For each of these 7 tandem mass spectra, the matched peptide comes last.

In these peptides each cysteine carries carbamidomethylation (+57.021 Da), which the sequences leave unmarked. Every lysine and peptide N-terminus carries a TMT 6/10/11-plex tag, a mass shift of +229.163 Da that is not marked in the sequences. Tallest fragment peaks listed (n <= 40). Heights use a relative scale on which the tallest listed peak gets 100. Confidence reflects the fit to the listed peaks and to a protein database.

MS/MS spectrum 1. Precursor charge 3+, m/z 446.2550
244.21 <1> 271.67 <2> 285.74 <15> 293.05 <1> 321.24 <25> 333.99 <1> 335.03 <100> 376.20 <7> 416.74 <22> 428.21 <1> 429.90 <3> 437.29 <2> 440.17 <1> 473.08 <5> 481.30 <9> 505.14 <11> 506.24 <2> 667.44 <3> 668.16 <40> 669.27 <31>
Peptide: ENPVYEK
How sure: very strong, 99%
Monoisotopic mass: 1335.7440 Da; Cleavages seen: 5 of 6
Peak labels: [(285.74, "b3 2+"), (335.03, "b4 2+"), (376.20, "y1"), (416.74, "b5 2+"), (473.08, "b2"), (481.30, "b6 2+ or y6-NH3 2+"), (505.14, "y2"), (506.24, "y2 M+1"), (668.16, "y3")]

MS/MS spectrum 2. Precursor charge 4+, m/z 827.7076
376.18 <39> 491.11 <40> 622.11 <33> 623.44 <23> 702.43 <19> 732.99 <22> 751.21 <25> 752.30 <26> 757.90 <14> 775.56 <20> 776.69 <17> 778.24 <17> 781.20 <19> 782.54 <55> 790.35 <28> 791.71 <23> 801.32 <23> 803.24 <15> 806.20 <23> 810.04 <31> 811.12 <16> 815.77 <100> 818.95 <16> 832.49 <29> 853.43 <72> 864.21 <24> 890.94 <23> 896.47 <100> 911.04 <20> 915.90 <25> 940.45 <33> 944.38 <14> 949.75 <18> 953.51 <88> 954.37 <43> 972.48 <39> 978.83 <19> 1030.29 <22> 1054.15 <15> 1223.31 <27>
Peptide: KPLISFEEFINEPLNDVLEMDK
How sure: strong, 90%
Monoisotopic mass: 3306.8030 Da; Cleavages seen: 6 of 21
Peak labels: [(376.18, "y1"), (491.11, "y2"), (622.11, "y3"), (751.21, "y4"), (775.56, "b9 2+"), (864.21, "y5"), (944.38, "b12-H2O 2+ or y14-H2O 2+"), (953.51, "y14 2+ or b12 2+")]

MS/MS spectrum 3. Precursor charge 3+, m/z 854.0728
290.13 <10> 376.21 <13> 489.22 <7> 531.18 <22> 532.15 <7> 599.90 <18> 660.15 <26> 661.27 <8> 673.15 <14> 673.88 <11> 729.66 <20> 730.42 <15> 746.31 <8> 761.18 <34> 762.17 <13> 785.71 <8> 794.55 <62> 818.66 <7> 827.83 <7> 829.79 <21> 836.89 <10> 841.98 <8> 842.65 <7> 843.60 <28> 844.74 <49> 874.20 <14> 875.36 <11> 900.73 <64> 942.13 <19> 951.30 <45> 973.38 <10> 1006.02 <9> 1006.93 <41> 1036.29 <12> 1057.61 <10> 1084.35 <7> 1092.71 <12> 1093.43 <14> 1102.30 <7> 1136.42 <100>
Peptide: NGDENYM[Oxidation]EFLEVLTEQLDR
How sure: strong, 90%
Monoisotopic mass: 2559.2002 Da; Cleavages seen: 8 of 18
Peak labels: [(290.13, "y2"), (531.18, "y4"), (532.15, "y4 M+1"), (660.15, "y5"), (661.27, "y5 M+1"), (729.66, "b10 2+"), (746.31, "y12 2+"), (761.18, "y6"), (762.17, "y6 M+1"), (794.55, "b11 2+"), (843.60, "b12 2+"), (874.20, "y7"), (900.73, "b13 2+"), (951.30, "b14 2+"), (973.38, "y8"), (1084.35, "y9-H2O"), (1102.30, "y9"), (1136.42, "b17 2+")]

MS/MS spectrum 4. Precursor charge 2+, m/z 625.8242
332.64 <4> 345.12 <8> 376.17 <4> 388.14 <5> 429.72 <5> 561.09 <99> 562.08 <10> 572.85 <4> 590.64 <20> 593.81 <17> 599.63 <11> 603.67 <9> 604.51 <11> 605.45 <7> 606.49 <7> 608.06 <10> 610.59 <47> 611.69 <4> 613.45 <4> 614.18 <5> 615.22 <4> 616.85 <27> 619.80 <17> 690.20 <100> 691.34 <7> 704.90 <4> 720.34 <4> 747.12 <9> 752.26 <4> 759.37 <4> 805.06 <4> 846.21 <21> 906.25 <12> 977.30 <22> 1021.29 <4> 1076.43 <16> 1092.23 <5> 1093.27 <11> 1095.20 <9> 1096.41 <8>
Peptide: DTDWVMVR
How sure: very strong, 99%
Monoisotopic mass: 1249.6328 Da; Cleavages seen: 6 of 7
Peak labels: [(345.12, "b1"), (388.14, "y3-NH3"), (561.09, "b3"), (562.08, "b3 M+1"), (616.85, "prec-H2O 2+"), (690.20, "y5"), (691.34, "y5 M+1"), (747.12, "b4"), (846.21, "b5"), (906.25, "y7"), (977.30, "b6"), (1076.43, "b7")]

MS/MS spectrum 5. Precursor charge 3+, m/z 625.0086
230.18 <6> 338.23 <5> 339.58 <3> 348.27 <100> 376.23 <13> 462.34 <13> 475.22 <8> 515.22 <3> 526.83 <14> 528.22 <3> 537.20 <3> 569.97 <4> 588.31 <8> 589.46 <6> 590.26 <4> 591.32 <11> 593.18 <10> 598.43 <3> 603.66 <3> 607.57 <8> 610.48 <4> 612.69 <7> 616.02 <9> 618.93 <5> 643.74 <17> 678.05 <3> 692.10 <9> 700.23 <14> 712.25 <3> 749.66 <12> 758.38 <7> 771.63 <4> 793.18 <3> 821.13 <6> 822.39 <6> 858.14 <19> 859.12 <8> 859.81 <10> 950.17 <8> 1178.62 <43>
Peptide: GYLEEELDYRK
How sure: very strong, 99%
Monoisotopic mass: 1872.0035 Da; Cleavages seen: 6 of 10
Peak labels: [(348.27, "y3 2+"), (376.23, "y1"), (462.34, "y5 2+"), (515.22, "y2-NH3"), (526.83, "y6 2+"), (591.32, "y7 2+"), (618.93, "prec-H2O 3+"), (692.10, "b4"), (712.25, "y9 2+"), (749.66, "b10 2+"), (821.13, "b5"), (950.17, "b6"), (1178.62, "b8")]

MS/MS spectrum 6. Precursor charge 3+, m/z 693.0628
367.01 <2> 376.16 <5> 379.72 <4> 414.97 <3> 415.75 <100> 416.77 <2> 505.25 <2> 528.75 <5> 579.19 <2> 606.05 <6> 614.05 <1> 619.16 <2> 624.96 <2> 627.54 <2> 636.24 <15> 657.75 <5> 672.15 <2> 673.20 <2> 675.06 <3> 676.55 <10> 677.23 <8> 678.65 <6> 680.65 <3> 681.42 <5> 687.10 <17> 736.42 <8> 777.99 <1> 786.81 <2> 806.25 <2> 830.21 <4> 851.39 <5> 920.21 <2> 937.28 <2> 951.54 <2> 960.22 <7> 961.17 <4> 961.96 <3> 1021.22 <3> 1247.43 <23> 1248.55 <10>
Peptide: KQDPETNLSTEK
How sure: very strong, 99%
Monoisotopic mass: 2076.1671 Da; Cleavages seen: 7 of 11
Peak labels: [(376.16, "y1"), (415.75, "b3 2+"), (505.25, "y2"), (528.75, "b5 2+"), (579.19, "b6 2+"), (606.05, "y3"), (636.24, "b7 2+"), (675.06, "y4-H2O"), (687.10, "prec-H2O 3+"), (736.42, "b9 2+"), (806.25, "y5"), (830.21, "b3"), (851.39, "b11 2+"), (920.21, "y6"), (1021.22, "y7"), (1247.43, "y9"), (1248.55, "y9 M+1")]

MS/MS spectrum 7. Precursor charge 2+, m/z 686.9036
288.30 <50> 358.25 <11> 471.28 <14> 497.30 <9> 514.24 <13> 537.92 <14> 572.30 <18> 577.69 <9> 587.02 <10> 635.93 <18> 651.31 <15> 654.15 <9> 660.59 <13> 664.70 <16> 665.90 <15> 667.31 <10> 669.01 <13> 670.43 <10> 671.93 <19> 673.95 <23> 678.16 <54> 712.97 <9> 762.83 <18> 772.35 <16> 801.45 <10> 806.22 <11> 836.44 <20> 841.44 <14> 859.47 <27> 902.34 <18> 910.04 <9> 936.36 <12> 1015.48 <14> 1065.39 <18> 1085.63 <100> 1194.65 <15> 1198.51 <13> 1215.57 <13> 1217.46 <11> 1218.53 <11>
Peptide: GALTLSSPEIR
How sure: very strong, 99%
Monoisotopic mass: 1371.7925 Da; Cleavages seen: 7 of 10
Peak labels: [(288.30, "y2"), (358.25, "b2"), (471.28, "b3"), (497.30, "y4-NH3"), (514.24, "y4"), (572.30, "b4"), (667.31, "b5-H2O"), (678.16, "prec-H2O 2+"), (772.35, "b6"), (801.45, "y7"), (841.44, "b7-H2O"), (859.47, "b7"), (902.34, "y8"), (1015.48, "y9"), (1085.63, "b9"), (1198.51, "b10")]

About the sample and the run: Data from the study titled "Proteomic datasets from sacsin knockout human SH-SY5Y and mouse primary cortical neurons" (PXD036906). Species sampled: Mus musculus. The study asks how loss of sacsin, the protein mutated in the inherited cerebellar ataxia ARSACS, causes cellular deficits. Sacsin knockout and wild type human SH-SY5Y cells and mouse primary cortical neurons were profiled by proteome, phosphoproteome, kinome and surfaceome analyses. The single run here is a TMT-multiplexed primary neuron proteome search result that combines both genotypes. The proteins underwent trypsin digestion. Method used for fragmentation: CID. Fragment m/z values are accurate only to about 0.5.